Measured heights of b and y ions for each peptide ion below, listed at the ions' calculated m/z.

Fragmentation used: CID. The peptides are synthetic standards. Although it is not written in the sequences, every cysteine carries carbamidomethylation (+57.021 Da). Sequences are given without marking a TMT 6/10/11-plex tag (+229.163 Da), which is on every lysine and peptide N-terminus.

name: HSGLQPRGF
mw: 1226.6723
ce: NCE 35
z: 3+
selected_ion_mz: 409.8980
mz: [166.086, 184.118, 223.108, 227.634, 238.634, 256.145, 302.664, 312.687, 359.206, 367.229, 376.716, 379.209, 387.716, 425.243, 431.233, 454.261, 476.262, 503.293, 511.283, 531.804, 604.320, 624.367, 717.404, 752.425]
intensity: [8, 1, 2, 2, 8, 11, 3, 23, 5, 21, 69, 7, 6, 3, 7, 5, 100, 3, 20, 5, 24, 21, 3, 3]
ion: ["y1+", "b1++", "y2+", "b2++", "y4++", "b3++", "y5++", "b4++", "y6++", "b1+", "b5++", "y3+", "y7++", "b6++", "y8++", "b2+", "y4+", "b7++", "b3+", "b8++", "y5+", "b4+", "y6+", "b5+"]

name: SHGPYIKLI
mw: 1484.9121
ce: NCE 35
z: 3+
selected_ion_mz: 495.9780
mz: [256.145, 304.671, 386.203, 442.745, 454.261, 488.326, 511.283, 516.836, 602.444, 621.374, 715.528, 878.591]
intensity: [5, 5, 74, 100, 42, 11, 26, 11, 53, 16, 16, 5]
ion: ["b3++", "b4++", "b5++", "b6++", "b2+", "y6++", "b3+", "y7++", "y3+", "b7++", "y4+", "y5+"]

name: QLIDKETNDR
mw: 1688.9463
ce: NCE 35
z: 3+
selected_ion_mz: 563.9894
mz: [175.119, 358.229, 471.313, 496.272, 505.237, 528.845, 553.786, 584.397, 593.366, 610.328, 634.279, 643.890, 666.870, 699.424, 700.911, 758.425]
intensity: [9, 7, 7, 37, 10, 8, 2, 4, 22, 4, 2, 5, 11, 28, 14, 100]
ion: ["y1+", "b1+", "b2+", "y6++", "y4+", "b5++", "y7++", "b3+", "b6++", "y8++", "y5+", "b7++", "y9++", "b4+", "b8++", "b9++"]

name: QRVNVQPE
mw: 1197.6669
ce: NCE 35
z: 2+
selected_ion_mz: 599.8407
mz: [245.113, 358.229, 364.224, 413.758, 472.240, 477.788, 514.330, 526.314, 613.398, 727.441, 826.510, 841.453, 954.568]
intensity: [29, 1, 4, 6, 1, 100, 2, 10, 1, 3, 11, 3, 47]
ion: ["y2+", "b1+", "b4++", "b5++", "y4+", "b6++", "b2+", "b7++", "b3+", "b4+", "b5+", "y7+", "b6+"]

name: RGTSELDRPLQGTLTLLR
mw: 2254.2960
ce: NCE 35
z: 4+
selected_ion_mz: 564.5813
mz: [175.119, 193.639, 222.150, 272.674, 288.203, 308.213, 316.190, 358.737, 380.711, 386.271, 401.287, 414.565, 437.253, 443.293, 451.277, 452.260, 461.609, 494.767, 499.303, 502.335, 507.819, 513.953, 542.318, 544.340, 547.635, 556.345, 571.328, 572.817, 605.011, 615.419, 621.344, 631.372, 634.396, 656.707, 677.886, 691.909, 694.402, 716.466, 741.915, 748.451, 760.415, 770.426, 773.488, 812.973, 820.950, 856.489, 877.492, 901.547, 907.013, 928.015, 935.523, 984.557, 988.526, 1014.631, 1111.683]
intensity: [31, 5, 5, 7, 14, 2, 12, 5, 64, 5, 29, 7, 33, 12, 5, 14, 5, 12, 7, 100, 5, 5, 38, 19, 55, 86, 12, 17, 50, 52, 2, 5, 50, 48, 14, 38, 31, 21, 7, 90, 7, 14, 81, 50, 24, 24, 17, 26, 12, 29, 12, 67, 12, 2, 12]
ion: ["y1+", "b1++", "b2++", "b3++", "y2+", "y5++", "b4++", "y6++", "b5++", "b1+", "y3+", "b9+++", "b6++", "b2+", "y8++", "b10+++", "y12+++", "b7++", "y13+++", "y4+", "y9++", "b12+++", "y14+++", "b3+", "b13+++", "y10++", "y15+++", "b8++", "y16+++", "y5+", "b9++", "b4+", "y11++", "b16+++", "b10++", "y12++", "b17+++", "y6+", "b11++", "y13++", "b5+", "b12++", "y7+", "y14++", "b13++", "y15++", "b14++", "y8+", "y16++", "b15++", "y17++", "b16++", "b7+", "y9+", "y10+"]

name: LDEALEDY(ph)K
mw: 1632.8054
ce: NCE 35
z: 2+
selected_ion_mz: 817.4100
mz: [343.254, 376.276, 458.281, 587.324, 588.773, 619.305, 658.361, 734.332, 771.445, 863.375, 900.488, 976.459, 1015.515, 1047.496, 1176.539, 1258.544, 1291.566]
intensity: [11, 12, 99, 34, 15, 100, 29, 30, 34, 2, 28, 24, 94, 31, 16, 6, 12]
ion: ["b1+", "y1+", "b2+", "b3+", "y7++", "y2+", "b4+", "y3+", "b5+", "y4+", "b6+", "y5+", "b7+", "y6+", "y7+", "b8+", "y8+"]

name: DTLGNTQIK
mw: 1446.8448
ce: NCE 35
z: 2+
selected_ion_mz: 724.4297
mz: [345.197, 376.276, 416.758, 445.269, 446.245, 489.360, 559.329, 616.350, 617.418, 718.466, 730.393, 831.441, 832.509, 889.530, 959.500, 1002.615, 1072.584, 1103.662]
intensity: [61, 90, 1, 4, 48, 50, 45, 31, 34, 16, 25, 21, 31, 100, 62, 39, 55, 57]
ion: ["b1+", "y1+", "y5++", "y6++", "b2+", "y2+", "b3+", "b4+", "y3+", "y4+", "b5+", "b6+", "y5+", "y6+", "b7+", "y7+", "b8+", "y8+"]